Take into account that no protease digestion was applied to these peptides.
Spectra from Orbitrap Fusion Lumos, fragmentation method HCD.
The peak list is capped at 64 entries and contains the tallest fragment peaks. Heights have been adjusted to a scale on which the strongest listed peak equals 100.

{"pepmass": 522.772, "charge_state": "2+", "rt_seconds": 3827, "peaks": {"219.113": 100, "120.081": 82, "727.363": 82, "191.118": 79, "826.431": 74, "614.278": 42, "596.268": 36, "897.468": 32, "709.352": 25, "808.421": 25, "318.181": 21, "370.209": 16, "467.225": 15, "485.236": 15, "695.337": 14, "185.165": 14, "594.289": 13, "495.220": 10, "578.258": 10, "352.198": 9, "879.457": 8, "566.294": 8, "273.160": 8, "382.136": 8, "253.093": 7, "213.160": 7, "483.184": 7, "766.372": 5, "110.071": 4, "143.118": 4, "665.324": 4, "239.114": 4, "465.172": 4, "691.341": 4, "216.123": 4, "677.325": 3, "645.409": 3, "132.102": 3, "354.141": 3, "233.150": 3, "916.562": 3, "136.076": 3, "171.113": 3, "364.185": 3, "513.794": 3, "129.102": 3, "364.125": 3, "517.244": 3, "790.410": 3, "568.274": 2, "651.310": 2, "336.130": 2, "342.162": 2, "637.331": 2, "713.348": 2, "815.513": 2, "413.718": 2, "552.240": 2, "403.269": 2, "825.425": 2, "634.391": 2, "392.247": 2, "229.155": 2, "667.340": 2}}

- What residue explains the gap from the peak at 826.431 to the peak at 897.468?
  The peaks are 71.037 apart, matching alanine (A) with residue mass 71.037.

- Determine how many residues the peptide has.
  Peptide length = 9 residues.

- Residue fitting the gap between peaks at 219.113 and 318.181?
  The distance between the peaks is 99.068, which fits the residue mass of valine (V), 99.068.

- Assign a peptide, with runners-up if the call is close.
  FAVLEDHTL, 99%

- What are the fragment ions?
  y1 = 132.102; y2 = 233.150; y3 = 370.209; y4 = 485.236; y5 = 614.278; y6 = 727.363; y6^2 = 364.185; y7 = 826.431; y7^2 = 413.718; y8 = 897.468; b2 = 219.113; b3 = 318.181; y3-H2O = 352.198; y4-H2O = 467.225; y5-H2O = 596.268; y6-H2O = 709.352; y7-H2O = 808.421; y8-H2O = 879.457; a2 = 191.118; int AV-CO = 143.118; int AV = 171.113; int VL-CO = 185.165; int VL = 213.160; int HT = 239.114; int DH = 253.093; int DHT-H2O = 336.130; int DHT = 354.141; int EDH-H2O = 364.125; int EDH = 382.136; int EDHT = 483.184; int LEDH = 495.220; H immonium = 110.071; F immonium = 120.081

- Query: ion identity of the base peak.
  m/z 219.113, ion b2, the first 2 residues (FA), charge 1+.

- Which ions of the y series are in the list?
  y1, y2, y3, y4, y5, y6, y7 and y8.